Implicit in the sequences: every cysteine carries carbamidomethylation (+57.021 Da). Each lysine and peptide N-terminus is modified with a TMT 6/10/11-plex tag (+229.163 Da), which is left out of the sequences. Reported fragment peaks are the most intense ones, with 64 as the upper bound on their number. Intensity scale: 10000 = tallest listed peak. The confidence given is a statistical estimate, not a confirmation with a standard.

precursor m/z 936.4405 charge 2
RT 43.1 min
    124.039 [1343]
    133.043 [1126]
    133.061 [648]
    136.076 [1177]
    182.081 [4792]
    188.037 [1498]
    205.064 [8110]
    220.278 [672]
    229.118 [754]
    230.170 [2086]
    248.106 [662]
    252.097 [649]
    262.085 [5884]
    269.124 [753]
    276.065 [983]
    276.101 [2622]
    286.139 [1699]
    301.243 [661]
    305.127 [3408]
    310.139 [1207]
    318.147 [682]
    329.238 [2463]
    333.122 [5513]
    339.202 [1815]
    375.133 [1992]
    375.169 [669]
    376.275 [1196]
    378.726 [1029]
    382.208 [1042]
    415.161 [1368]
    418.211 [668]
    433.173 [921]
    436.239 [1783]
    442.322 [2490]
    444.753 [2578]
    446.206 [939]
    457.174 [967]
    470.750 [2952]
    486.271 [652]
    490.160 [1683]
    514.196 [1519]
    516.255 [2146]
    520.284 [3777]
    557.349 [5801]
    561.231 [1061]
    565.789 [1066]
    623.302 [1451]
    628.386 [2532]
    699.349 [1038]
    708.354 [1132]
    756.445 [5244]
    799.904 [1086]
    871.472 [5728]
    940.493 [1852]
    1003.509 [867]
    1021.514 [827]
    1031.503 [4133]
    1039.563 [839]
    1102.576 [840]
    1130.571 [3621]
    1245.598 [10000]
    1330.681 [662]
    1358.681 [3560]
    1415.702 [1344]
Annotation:
y1 182.081
y3 310.139
y4 457.174
y5 514.196
b1 329.238
b2 442.322
b3 557.349
b4 628.386
b5 756.445
b6 871.472
b7 1031.503
b8 1130.571
b9 1245.598
b10 1358.681
b11 1415.702
a1 301.243
a7 1003.509
a8 1102.576
a10 1330.681
int. GM(+15.99) 205.064
int. LD 229.118
int. GM(+15.99)G 262.085
int. DC 276.065
int. M(+15.99)GA 276.101
int. DLG 286.139
int. LGM(+15.99) 318.147
int. GM(+15.99)GA 333.122
int. DCV 375.133
int. LGM(+15.99)G 375.169
int. DLGM(+15.99) 433.173
int. DCVD 490.160
immonium C(cam) 133.043
immonium Y 136.076
whole tag 230.170
Candidate peptides:
* VLDAQDCVDLGM(+15.99)GAY (99%)
Molecular formula: C76[13C]4H127N18[15N]O28S2
Mass error: +1.1 ppm
Intensity explained: 69%
Bonds covered: 13 of 14
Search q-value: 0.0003
Protein: Probable cytosol aminopeptidase (pepA, A0ABX6NJZ2)
Residues: 249-263
Organism: Oceanidesulfovibrio marinus
Termini: one end was not made by the enzyme
Order taken from the database: G13-A14

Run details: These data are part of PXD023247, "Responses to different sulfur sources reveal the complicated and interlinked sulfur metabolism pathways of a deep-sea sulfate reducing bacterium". The material is from Oceanidesulfovibrio marinus. Recorded for this sample: run type: fraction series; strain: CS1; material: cells. The digest was prepared with trypsin. Instrument: Q Exactive Plus, HCD.